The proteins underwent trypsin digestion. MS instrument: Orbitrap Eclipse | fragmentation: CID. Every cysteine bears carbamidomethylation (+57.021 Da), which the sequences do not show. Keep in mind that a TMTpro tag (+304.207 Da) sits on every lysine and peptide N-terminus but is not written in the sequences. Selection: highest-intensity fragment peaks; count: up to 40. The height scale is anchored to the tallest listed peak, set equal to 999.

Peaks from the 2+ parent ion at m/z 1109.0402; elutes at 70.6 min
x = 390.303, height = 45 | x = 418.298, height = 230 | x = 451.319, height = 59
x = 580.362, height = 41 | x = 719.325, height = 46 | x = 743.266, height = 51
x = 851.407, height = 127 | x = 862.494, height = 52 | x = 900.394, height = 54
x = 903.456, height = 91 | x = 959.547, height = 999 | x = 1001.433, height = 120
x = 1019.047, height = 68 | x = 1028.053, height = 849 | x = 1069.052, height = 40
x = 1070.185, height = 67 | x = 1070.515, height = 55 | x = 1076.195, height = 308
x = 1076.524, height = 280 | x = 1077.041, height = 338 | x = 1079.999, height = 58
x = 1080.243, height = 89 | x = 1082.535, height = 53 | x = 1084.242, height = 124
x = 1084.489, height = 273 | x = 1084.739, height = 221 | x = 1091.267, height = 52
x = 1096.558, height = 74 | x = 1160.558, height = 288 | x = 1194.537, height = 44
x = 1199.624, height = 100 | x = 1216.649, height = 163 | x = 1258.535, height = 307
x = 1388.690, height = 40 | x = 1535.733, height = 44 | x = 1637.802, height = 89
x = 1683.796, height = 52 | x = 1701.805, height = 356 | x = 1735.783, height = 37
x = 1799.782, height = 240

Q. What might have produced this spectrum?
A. LPS[Phospho]M[Oxidation]GDQEPPGQEK, 0.99

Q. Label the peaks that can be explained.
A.
m/z 959.547: y6
m/z 1701.805: y13-H3PO4
m/z 1077.041: p-CH4SO^2+
m/z 1258.535: b8
m/z 1160.558: b8-H3PO4
m/z 1799.782: y13
m/z 418.298: b1
m/z 1216.649: y8
m/z 851.407: y13-H3PO4^2+
m/z 1001.433: b6
m/z 1199.624: y8-NH3
m/z 903.456: b6-H3PO4
m/z 451.319: y1
m/z 900.394: y13^2+
m/z 862.494: y5
m/z 390.303: a1
m/z 1194.537: b8-CH4SO
m/z 1535.733: y11
m/z 580.362: y2
m/z 1388.690: y10
m/z 1735.783: y13-CH4SO